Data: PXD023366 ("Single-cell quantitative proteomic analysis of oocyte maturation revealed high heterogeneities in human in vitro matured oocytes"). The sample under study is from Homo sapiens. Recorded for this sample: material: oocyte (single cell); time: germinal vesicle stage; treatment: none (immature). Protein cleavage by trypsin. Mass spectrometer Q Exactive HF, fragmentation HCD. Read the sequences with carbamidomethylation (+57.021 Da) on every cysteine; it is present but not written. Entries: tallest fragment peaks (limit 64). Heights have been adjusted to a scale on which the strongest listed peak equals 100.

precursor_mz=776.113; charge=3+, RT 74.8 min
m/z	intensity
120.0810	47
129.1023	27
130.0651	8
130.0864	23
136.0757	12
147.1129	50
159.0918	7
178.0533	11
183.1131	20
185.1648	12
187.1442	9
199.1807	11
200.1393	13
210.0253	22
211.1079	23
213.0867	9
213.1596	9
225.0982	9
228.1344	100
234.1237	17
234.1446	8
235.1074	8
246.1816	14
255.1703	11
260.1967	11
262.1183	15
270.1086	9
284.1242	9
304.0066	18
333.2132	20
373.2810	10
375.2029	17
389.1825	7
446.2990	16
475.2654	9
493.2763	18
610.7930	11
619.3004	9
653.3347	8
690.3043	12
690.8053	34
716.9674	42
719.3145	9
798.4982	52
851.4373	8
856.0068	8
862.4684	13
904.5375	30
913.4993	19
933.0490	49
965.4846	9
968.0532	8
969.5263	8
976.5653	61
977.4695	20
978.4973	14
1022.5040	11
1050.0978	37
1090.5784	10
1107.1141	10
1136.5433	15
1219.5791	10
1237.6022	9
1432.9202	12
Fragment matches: 147.1129 y1 +K, 246.1816 y2 +V, 333.2132 y3 +S, 446.2990 y4 +L, 1432.9202 y13, 716.9674 y13^2+, 798.4982 y14^2+ +Y, 856.0068 y15^2+ +D, 904.5375 y16^2+ +P, 933.0490 y17^2+ +G, 976.5653 y18^2+ +S, 1050.0978 y19^2+ +F, 1107.1141 y20^2+ +N, 228.1344 b2 +IN, 375.2029 b3 +F, 129.1023 y1-18, 130.0864 y1-17, 968.0532 y18-17^2+, 211.1079 b2-17, 200.1393 a2, 213.0867 int PD, 234.1237 int NF-28, 235.1074 int FS, 262.1183 int NF, 270.1086 int GPD, 389.1825 int FSGP, 120.0810 imm(F), 136.0757 imm(Y)
Proposed sequence: INFSGPDYPSIRPPILILSVK [99%]
PTMs: none
Molecular formula: C110H176N26O29
Intensity explained: 62%
Cleavages seen: 12 of 20
From protein: Poly(A)-specific ribonuclease PNLDC1 (PNLDC1, Q8NA58)
Protein positions: 408-428
Observed mass: 2325.317 Da
Residues whose order the peaks leave open: P9-I17